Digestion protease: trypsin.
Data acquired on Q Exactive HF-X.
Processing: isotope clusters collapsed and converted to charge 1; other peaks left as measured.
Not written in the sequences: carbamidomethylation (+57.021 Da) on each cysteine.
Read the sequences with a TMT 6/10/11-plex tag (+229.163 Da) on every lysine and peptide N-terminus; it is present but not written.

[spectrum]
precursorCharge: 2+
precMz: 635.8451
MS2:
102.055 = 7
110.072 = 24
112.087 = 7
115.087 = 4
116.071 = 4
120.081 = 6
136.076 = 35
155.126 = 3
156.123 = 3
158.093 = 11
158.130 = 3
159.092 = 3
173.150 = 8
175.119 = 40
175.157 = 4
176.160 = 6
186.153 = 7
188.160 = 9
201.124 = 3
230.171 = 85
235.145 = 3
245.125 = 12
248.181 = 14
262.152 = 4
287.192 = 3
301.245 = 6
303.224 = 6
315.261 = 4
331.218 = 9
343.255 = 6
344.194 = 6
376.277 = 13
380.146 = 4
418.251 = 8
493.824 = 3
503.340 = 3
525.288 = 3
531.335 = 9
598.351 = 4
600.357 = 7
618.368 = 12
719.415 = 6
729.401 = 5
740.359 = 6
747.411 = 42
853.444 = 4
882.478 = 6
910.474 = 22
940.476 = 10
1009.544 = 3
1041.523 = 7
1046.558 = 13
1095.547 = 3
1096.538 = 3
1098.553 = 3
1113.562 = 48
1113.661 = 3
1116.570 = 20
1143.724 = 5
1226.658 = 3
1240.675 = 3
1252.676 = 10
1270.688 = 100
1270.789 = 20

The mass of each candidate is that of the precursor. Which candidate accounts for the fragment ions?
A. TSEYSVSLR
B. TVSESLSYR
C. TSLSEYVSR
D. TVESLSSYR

Answer: C

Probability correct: 0.99
Peak identities:
- 102.055: imm(E)
- 112.087: imm(R-NH3)
- 136.076: imm(Y)
- 158.093: y1-NH3
- 175.119: y1
- 230.171: intact tag
- 245.125: y2-NH3
- 262.152: y2
- 303.224: a1
- 331.218: b1
- 344.194: y3-NH3
- 380.146: internal SEY
- 418.251: b2
- 503.340: a3
- 531.335: b3
- 600.357: b4-H2O
- 618.368: b4
- 719.415: a5
- 729.401: b5-H2O
- 740.359: y6
- 747.411: b5
- 853.444: y7
- 882.478: a6
- 910.474: b6
- 940.476: y8
- 1009.544: b7
- 1270.688: precursor